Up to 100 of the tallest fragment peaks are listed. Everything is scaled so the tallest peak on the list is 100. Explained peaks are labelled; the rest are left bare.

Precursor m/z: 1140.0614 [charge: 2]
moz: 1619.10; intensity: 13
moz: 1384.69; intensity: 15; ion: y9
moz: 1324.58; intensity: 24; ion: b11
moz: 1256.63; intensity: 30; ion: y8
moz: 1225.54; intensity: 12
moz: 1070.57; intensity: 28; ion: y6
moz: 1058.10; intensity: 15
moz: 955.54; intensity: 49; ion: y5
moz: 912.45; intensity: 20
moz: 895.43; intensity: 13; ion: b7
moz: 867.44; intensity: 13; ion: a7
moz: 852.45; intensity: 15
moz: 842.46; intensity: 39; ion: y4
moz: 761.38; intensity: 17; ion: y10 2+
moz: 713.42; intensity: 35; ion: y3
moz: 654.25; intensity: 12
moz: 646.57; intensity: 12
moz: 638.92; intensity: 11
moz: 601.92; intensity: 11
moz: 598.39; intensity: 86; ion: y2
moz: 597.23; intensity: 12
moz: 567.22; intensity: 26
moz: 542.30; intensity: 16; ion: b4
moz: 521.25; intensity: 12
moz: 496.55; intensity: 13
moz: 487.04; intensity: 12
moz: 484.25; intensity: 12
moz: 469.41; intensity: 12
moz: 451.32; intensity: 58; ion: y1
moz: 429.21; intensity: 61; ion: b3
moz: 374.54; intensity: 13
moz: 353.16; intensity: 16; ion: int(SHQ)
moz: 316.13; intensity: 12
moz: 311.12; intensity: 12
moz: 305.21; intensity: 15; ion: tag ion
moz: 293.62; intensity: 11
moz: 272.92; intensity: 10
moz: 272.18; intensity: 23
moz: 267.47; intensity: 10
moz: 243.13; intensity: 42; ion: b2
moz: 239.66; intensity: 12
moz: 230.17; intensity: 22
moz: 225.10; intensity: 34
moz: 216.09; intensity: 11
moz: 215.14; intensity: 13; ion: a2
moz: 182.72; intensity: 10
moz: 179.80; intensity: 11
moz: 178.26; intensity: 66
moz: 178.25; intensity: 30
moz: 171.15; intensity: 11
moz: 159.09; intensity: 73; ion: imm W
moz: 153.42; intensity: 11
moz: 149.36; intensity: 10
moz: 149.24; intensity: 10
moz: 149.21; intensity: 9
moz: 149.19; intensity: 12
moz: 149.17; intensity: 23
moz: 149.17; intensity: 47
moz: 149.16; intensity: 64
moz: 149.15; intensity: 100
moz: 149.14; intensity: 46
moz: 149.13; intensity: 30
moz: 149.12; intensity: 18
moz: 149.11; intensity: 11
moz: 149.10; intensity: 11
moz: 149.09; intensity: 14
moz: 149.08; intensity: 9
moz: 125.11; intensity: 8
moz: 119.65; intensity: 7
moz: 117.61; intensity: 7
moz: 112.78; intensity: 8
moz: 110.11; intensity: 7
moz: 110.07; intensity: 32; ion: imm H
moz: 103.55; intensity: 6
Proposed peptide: IEWLESHQDADIEDFK(+304.21), 0.99
Modified residues: a TMTpro tag on K16
Share of listed intensity explained: 41%
Bonds covered: 12 of 15
Protein: Endoplasmic reticulum chaperone BiP (Hspa5, P20029)
Organism: Mus musculus
Precursor neutral mass: 2278.108 Da
Order taken from the database: I1-E2, E5-S6, D9-A10

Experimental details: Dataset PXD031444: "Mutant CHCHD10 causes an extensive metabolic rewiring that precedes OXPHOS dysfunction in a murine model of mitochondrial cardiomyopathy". The specimen is from Mus musculus. Recorded for this sample: material: heart. The sample was digested using trypsin. Mass spectrometer Orbitrap Fusion Lumos, fragmentation HCD.